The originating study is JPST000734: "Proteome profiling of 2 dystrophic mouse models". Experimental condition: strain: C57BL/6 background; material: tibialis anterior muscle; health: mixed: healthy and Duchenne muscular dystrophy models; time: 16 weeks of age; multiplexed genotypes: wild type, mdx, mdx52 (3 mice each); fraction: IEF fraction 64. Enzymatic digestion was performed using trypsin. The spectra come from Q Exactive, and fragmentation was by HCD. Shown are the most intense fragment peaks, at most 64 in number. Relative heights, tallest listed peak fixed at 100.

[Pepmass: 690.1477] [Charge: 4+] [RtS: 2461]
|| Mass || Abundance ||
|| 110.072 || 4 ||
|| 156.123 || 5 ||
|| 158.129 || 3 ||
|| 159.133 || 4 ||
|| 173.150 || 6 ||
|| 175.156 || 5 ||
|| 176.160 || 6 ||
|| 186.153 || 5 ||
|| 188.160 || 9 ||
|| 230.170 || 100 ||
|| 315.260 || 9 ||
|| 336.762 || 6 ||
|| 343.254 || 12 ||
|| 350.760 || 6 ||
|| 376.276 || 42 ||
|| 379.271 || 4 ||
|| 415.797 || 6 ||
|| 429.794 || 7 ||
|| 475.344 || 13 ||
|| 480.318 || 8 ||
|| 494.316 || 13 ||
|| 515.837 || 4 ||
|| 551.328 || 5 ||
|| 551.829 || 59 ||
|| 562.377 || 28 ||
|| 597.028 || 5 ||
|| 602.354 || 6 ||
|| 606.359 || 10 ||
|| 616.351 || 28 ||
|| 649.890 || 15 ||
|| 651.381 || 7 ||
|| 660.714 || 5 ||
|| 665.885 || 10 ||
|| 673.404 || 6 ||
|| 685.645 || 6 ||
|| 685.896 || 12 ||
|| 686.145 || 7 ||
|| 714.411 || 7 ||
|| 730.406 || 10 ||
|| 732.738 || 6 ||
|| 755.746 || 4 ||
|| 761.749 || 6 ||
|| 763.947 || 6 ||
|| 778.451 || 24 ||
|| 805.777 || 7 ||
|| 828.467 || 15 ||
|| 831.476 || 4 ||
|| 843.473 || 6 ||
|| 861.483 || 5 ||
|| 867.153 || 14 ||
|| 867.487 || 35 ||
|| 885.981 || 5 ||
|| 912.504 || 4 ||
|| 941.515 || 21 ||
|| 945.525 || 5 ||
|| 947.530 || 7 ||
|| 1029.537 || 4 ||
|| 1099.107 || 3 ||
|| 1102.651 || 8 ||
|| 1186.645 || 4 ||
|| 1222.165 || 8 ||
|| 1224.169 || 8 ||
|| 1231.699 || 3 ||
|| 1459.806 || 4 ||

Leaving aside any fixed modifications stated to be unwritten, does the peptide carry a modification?
Yes, record a TMT 6/10/11-plex tag on the N-terminus, a TMT 6/10/11-plex tag on K2, a TMT 6/10/11-plex tag on K10 and a TMT 6/10/11-plex tag on K16.

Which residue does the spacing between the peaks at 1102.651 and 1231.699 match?
Difference 129.048, in line with glutamate (E) (residue mass 129.043).

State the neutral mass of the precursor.
By the relation M = (m/z − 1.00728) × 4, M is 2756.562 Da.

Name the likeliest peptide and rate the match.
[TMT6plex]-LK[TMT6plex]GTEDEVEK[TMT6plex]YSESVK[TMT6plex], probability 0.99

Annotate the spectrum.
y1 (376.276) | y2 (475.344) | y3 (562.377) | y5 (778.451) | y6 (941.515) | y7^2 (649.890) | y8^2 (714.411) | y9^2 (763.947) | y10^2 (828.467) | y11^2 (885.981) | y14^2 (1029.537) | y15^3 (805.777) | b1 (343.254) | b2^2 (350.760) | b3^2 (379.271) | b4^2 (429.794) | b5^2 (494.316) | b6 (1102.651) | b6^2 (551.829) | b7 (1231.699) | b7^2 (616.351) | b8^2 (665.885) | b9 (1459.806) | b9^2 (730.406) | b10^3 (606.359) | b11^3 (660.714) | b13^3 (732.738) | b14^3 (761.749) | y4-H2O (673.404) | a1 (315.260) | p-H2O^4 (685.645) | p-NH3^4 (685.896) | tag ion (230.170) | p-NH3^4 13C (686.145)

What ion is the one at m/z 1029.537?
The identity of the m/z 1029.537 peak is y14^2: the last 14 residues (GTEDEVEKYSESVK), charge 2+.

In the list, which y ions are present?
y1, y2, y3, y5, y6, y7, y8, y9, y10, y11, y14 and y15.